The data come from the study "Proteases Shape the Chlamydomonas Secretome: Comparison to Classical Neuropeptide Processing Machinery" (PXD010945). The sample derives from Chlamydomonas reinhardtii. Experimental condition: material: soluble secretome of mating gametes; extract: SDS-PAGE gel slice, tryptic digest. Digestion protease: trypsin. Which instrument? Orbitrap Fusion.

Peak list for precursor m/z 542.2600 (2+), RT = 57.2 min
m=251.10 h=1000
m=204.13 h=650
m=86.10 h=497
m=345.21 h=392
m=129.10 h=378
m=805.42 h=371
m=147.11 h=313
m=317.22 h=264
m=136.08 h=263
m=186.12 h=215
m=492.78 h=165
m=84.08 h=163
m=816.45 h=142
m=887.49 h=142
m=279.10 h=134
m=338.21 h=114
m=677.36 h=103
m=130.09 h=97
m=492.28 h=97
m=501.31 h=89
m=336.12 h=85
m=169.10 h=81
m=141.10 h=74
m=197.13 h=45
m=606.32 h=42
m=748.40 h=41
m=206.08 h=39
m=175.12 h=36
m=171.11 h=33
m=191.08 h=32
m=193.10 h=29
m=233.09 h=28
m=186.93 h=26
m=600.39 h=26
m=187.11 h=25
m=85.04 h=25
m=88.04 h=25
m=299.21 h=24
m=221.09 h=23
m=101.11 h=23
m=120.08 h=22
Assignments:
a2: 251.10
y3: 345.21
y1-H2O: 129.10
y8: 805.42
y1: 147.11
immonium Y: 136.08
immonium K-NH3: 84.08
b2: 279.10
y6: 677.36
y1-NH3: 130.09
y4: 492.28
b3: 336.12
y5: 606.32
y7: 748.40
int. YG-CO: 193.10
a1: 88.04
int. YG: 221.09
immonium K: 101.11
immonium F: 120.08
ID: DYGAANFPTK - 0.99
Bonds covered: 7 of 9 | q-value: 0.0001 | Neutral mass: 1082.505 Da | Order taken from the database: D1-Y2, P8-T9